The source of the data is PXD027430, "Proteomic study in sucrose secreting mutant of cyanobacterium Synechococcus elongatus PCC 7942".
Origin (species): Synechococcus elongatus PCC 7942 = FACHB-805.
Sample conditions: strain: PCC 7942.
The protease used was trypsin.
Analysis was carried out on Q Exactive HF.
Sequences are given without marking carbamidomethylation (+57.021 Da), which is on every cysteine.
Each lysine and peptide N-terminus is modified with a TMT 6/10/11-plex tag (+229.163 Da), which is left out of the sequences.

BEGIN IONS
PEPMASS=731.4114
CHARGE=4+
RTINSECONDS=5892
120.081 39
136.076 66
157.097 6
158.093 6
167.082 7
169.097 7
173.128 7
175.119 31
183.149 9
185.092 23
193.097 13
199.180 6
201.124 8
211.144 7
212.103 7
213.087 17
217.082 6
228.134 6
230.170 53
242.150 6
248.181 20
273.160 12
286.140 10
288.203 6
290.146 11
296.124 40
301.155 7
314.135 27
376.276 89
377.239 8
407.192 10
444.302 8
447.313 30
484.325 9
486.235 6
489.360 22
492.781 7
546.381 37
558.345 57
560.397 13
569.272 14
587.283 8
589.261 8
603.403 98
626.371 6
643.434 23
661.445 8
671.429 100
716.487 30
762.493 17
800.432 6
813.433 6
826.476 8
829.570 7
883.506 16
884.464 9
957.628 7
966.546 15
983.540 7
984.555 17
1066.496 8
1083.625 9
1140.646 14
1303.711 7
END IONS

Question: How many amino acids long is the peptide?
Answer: Length: 24 residues.

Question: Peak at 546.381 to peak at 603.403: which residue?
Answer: A residue mass of 57.021, that of glycine (G), matches the observed gap of 57.022.

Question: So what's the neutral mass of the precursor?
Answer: First m/z − 1.00728, then × 4: 2921.616 Da.

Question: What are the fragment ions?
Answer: y1 (376.276); y2 (489.360); y3 (546.381); y4 (603.403); y5 (716.487); y6 (829.570); y8 (957.628); b2 (444.302); b3 (558.345); b4 (671.429); b6 (883.506); b7 (984.555); b8 (1083.625); b9 (1140.646); b10 (1303.711); b7-H2O (966.546); a4 (643.434); internal-VG (157.097); internal-PS-H2O (167.082); internal-TV-CO (173.128); internal-IP-CO (183.149); internal-PS (185.092); internal-TV (201.124); internal-IP (211.144); internal-PD (213.087); internal-DT (217.082); internal-IN (228.134); internal-GAL (242.150); internal-TPS (286.140); internal-PDT-H2O (296.124); internal-PDT (314.135); internal-PSEFGA (589.261); immonium F (120.081); immonium Y (136.076); cleaved tag (230.170)

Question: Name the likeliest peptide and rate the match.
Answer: TINIPDTVGYTTPSEFGALIGGIK (99%)

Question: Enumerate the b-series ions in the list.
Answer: b2, b3, b4, b6, b7, b8, b9 and b10.

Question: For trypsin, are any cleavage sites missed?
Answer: No, none.

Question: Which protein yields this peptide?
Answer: 2-isopropylmalate synthase (leuA, Q31NC9), residues 173 to 196 (other genes whose proteins hold it: 1).

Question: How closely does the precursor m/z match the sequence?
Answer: The deviation from the calculated m/z of 731.4112 is +0.3 ppm.